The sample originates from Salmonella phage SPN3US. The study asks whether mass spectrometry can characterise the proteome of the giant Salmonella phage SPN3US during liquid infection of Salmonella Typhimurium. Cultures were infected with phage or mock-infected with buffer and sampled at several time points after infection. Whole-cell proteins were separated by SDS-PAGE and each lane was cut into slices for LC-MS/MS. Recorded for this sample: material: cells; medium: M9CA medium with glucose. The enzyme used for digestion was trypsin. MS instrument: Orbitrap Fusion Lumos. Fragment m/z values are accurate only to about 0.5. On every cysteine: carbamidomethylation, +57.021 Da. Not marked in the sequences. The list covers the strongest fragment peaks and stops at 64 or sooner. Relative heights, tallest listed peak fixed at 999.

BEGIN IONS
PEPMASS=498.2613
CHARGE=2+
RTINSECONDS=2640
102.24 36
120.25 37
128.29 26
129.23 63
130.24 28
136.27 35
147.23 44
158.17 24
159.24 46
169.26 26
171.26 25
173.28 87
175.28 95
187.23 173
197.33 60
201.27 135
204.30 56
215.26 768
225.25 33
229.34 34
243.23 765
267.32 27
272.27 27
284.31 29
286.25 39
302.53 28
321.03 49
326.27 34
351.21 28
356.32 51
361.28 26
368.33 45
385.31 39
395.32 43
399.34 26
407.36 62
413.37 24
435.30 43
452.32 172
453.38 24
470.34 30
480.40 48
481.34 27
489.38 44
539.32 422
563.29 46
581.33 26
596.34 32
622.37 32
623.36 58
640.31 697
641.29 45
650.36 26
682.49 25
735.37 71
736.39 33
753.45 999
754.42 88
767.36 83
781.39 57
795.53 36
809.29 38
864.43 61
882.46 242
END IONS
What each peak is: 753.45 = y7; 215.26 = a2; 243.23 = b2; 640.31 = y6; 539.32 = y5; 882.46 = y8; 452.32 = y4; 175.28 = y1; 754.42 = y7 M+1; 735.37 = y7-H2O; 864.43 = y8-H2O; 623.36 = y6-NH3; 356.32 = b3; 641.29 = y6 M+1; 435.30 = y4-NH3; 395.32 = y3; 136.27 = immonium Y; 225.25 = b2-H2O; 622.37 = y6-H2O; 453.38 = y4 M+1; 158.17 = y1-NH3
Matches:
1. LELTSGGYR - almost certain, 99%
Modifications: none
Monoisotopic mass: 994.5084 Da
Precursor error: -0.3 ppm
Share of listed intensity explained: 71%
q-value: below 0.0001
From protein: Putative virion structural protein 25 (SPN3US_0258, G5DF01)
Location: 403-411
Protein's organism: Salmonella phage
Observed mass: 994.508 Da
Order not shown by the fragments: G7-Y8